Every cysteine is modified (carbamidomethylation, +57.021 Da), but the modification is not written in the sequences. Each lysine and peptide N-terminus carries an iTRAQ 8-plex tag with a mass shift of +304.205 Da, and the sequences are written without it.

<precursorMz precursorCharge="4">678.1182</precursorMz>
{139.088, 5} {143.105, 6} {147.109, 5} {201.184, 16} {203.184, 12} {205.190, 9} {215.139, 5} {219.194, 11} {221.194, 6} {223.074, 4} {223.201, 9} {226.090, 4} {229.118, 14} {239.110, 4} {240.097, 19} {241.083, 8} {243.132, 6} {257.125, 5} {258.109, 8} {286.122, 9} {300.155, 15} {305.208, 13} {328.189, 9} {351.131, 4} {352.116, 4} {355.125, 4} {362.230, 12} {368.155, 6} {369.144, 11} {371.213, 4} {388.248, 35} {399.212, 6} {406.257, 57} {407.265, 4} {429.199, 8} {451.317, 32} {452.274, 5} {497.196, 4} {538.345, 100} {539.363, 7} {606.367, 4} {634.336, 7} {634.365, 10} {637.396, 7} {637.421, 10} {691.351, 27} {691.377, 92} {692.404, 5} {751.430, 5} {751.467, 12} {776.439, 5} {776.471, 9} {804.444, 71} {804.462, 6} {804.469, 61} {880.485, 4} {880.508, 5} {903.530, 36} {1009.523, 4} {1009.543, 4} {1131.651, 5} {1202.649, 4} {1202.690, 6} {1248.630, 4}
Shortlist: {"TPMGIVLDALEQQEENVSK": 0.99}
Mass error: -2.9 ppm | Intensity explained: 53% | Bond coverage: 13 of 18 | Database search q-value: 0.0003 | Protein: PRA1 family protein (ARL6IP5, A0ABI7W5B2) | Observed mass: 2708.444 Da | Order not shown by the fragments: P2-M3, L7-D8, L10-Q13
Peak annotations: y1 at 451.32; y2 at 538.35; y3 at 637.42; y4 at 751.47; y5 at 880.51; y6 at 1009.54; b1 at 406.26; b3 at 634.37; b4 at 691.38; b5 at 804.46; b6 at 903.53; b8 at 1131.65; b9 at 1202.69; y8-NH3 at 1248.63; a3 at 606.37; a5 at 776.47; LD internal at 229.12; EQ-H2O internal at 240.10; QQ internal at 257.13; EQ internal at 258.11; PMG internal at 286.12; LDA internal at 300.16; VLD internal at 328.19; DALE internal at 429.20

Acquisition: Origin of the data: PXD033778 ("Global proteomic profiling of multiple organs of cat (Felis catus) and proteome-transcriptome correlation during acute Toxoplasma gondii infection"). Sampled organism(s): Felis catus. Recorded for this sample: time: 7 days post-infection. Digest: trypsin. MS/MS acquired on TripleTOF 5600.